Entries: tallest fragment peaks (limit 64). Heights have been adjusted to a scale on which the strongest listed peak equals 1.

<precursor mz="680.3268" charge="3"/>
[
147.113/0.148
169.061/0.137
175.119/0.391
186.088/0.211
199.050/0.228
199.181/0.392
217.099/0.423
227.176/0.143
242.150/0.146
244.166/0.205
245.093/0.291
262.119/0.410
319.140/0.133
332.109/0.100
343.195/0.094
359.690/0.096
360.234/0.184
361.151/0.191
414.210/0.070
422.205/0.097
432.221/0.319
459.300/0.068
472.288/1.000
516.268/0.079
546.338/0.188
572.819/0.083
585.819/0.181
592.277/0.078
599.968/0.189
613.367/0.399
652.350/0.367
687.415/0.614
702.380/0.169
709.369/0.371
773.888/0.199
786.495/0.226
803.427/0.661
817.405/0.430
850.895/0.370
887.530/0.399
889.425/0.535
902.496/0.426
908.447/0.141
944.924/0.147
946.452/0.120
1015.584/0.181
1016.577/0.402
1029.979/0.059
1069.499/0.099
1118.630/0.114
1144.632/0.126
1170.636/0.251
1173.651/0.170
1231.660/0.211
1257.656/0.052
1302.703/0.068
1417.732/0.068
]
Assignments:
m/z 175.119: y1 +R
m/z 472.288: y4 +PSL
m/z 687.415: y6 +SK
m/z 887.530: y8 +TV
m/z 1016.577: y9 +E
m/z 1144.632: y10 +Q
m/z 572.819: y10++
m/z 1231.660: y11 +S
m/z 1302.703: y12 +A
m/z 1417.732: y13 +D
m/z 709.369: y13++
m/z 773.888: y14++ +E
m/z 817.405: y15++ +S
m/z 889.425: y17++ +GS
m/z 946.452: y18++ +N
m/z 262.119: b2 +FN
m/z 319.140: b3 +G
m/z 245.093: b2-NH3
m/z 332.109: internal-SED
Candidates:
1) FNGSSEDASQETVSKPSLR, 0.99
Monoisotopic mass: 2037.9603 Da; Precursor error: -0.9 ppm; Protein match: DNA replication licensing factor MCM6 (Mcm6, P97311); Position in protein: 696-714; Measured neutral mass: 2037.959 Da; Stretches of unproven order: T12-V13, S14-K15, P16-L18

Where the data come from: organism=Mus musculus. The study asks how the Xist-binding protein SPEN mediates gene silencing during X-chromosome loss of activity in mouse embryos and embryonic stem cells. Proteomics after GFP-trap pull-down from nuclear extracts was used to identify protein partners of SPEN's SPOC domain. Sample conditions: material: nuclear extract; extract: GFP-trap immunoprecipitate. Enzymatic digestion was performed using trypsin. Fragment spectra were generated by HCD and measured on Q Exactive HF-X.